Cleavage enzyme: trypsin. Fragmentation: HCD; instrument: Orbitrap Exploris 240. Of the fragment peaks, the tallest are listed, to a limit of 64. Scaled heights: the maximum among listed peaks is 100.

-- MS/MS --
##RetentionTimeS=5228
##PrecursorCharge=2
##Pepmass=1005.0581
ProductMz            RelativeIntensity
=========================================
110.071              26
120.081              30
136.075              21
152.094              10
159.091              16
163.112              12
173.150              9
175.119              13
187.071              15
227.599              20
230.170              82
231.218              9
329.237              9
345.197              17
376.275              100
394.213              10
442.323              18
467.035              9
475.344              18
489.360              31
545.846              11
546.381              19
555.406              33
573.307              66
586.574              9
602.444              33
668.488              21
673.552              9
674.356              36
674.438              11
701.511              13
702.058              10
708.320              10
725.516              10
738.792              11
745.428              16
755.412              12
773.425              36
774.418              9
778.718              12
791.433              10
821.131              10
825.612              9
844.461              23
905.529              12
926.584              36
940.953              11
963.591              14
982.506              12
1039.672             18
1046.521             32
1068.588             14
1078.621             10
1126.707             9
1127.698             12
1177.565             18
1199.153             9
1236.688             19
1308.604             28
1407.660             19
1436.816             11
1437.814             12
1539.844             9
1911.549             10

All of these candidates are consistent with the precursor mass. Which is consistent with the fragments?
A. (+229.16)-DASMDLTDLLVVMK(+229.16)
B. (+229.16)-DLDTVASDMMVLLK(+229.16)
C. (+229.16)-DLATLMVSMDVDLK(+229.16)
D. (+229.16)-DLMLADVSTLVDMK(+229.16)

Candidate B, (+229.16)-DLDTVASDMMVLLK(+229.16). Tally of matched b and y ions: 2 for A, 17 for B, 3 for C and 3 for D.

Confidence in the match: near certain, 99%
Ions assigned: intact tag = 230.170; b1 = 345.197; y1 = 376.275; y2 = 489.360; b3 = 573.307; y3 = 602.444; b4 = 674.356; y4 = 701.511; a5 = 745.428; b5-H2O = 755.412; b5 = 773.425; b6 = 844.461; y6 = 963.591; b8 = 1046.521; y7 = 1078.621; b9 = 1177.565; y9 = 1236.688; b10 = 1308.604; b11 = 1407.660; y11 = 1436.816; y11 iso1 = 1437.814